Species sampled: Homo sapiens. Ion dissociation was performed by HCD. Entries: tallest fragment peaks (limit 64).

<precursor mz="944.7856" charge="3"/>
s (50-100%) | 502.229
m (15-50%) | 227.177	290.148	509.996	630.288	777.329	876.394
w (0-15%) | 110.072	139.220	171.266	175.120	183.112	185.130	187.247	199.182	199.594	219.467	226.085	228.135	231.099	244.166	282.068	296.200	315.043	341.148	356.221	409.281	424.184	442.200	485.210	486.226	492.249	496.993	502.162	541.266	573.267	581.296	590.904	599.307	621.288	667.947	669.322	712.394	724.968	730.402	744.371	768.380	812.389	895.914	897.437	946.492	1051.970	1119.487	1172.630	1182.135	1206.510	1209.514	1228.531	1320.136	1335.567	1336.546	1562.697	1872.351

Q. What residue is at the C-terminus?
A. R, arginine.

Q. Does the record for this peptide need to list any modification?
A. Yes, it has oxidation on M20.

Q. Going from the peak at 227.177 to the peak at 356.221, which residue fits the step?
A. The gap is 129.044, which matches glutamate (E), residue mass 129.043.

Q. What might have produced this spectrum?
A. ILESSSLPENTVQVESNEVM[+15.9949]GAPDDR
Certainty: 0.99
Close rivals: none

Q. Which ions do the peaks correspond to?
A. 175.120 [y1] | 199.182 [a2] | 227.177 [b2] | 228.135 [VQ internal] | 290.148 [y2] | 341.148 [PEN internal] | 356.221 [b3] | 442.200 [PENT internal] | 502.229 [y4] | 541.266 [PENTV internal] | 573.267 [y5] | 599.307 [b6-H2O] | 630.288 [y6] | 669.322 [PENTVQ internal] | 712.394 [b7-H2O] | 730.402 [b7] | 777.329 [y7] | 876.394 [y8] | 1051.970 [y19^2] | 1119.487 [y10] | 1206.510 [y11] | 1335.567 [y12] | 1562.697 [y14]